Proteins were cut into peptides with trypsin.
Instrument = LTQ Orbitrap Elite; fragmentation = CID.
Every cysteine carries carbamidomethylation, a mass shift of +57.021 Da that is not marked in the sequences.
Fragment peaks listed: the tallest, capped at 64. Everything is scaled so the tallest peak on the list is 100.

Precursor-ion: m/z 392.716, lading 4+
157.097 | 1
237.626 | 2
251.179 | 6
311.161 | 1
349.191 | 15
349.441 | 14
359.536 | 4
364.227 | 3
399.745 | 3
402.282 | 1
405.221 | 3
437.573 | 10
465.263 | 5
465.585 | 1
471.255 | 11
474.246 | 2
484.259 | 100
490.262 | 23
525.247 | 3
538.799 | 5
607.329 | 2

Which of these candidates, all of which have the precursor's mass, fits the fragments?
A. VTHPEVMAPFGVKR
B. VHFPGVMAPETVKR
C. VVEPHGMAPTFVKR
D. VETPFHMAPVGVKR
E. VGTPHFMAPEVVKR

Answer: E (VGTPHFMAPEVVKR). Tally of matched b and y ions: 2 for A, 2 for B, 2 for C, 2 for D and 13 for E.

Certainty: 0.99
Assigned peaks:
- 157.097: b2
- 237.626: b5-18^2
- 251.179: y4^2
- 311.161: b6-18^2
- 359.536: y9^3
- 364.227: y6^2
- 399.745: y7^2
- 402.282: y3
- 405.221: y10^3
- 437.573: y11^3
- 465.263: y8^2
- 471.255: y12^3
- 474.246: b5-18
- 490.262: y13^3
- 525.247: b10-18^2
- 538.799: y9^2
- 607.329: y10^2